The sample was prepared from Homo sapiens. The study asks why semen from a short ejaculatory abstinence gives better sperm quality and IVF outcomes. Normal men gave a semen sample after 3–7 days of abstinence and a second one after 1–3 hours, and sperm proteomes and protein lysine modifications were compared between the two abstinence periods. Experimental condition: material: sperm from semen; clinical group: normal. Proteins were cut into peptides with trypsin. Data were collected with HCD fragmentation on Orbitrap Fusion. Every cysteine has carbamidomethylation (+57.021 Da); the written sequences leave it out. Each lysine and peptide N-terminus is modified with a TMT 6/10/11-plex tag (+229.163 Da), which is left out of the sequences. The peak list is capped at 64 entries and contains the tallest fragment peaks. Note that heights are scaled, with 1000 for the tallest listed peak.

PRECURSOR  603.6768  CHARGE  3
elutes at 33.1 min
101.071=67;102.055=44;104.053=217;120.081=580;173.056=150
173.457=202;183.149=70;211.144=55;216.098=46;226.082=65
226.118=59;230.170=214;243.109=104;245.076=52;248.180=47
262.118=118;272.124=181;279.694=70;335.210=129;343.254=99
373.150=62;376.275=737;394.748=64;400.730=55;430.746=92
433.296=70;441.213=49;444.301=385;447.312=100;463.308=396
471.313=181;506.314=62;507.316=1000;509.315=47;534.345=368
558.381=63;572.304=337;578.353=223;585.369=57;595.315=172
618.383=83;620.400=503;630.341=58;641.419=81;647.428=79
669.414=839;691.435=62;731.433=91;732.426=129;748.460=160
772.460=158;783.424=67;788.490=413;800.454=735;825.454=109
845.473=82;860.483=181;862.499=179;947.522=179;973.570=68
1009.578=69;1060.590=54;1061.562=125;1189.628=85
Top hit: LTPQMFNQLMK
Probability correct: 99%
Runners-up: none found
Intensity explained: 59%; Bond coverage: 9 of 10; Organism: Homo sapiens; Neutral mass: 1808.009 Da; Order not shown by the fragments: P3-Q4
Identified fragments: 507.316 (y2), 669.414 (b4), 376.275 (y1), 800.454 (b5), 120.081 (imm. F), 620.400 (y3), 444.301 (b2), 104.053 (imm. M), 230.170 (tag ion), 862.499 (y5), 947.522 (b6), 748.460 (y4), 772.460 (a5), 1061.562 (b7), 262.118 (internal FN), 243.109 (internal NQ), 343.254 (b1), 731.433 (y4-NH3), 1189.628 (b8), 845.473 (y5-NH3), 641.419 (a4), 1009.578 (y6), 101.071 (imm. Q), 783.424 (b5-NH3), 226.118 (internal PQ)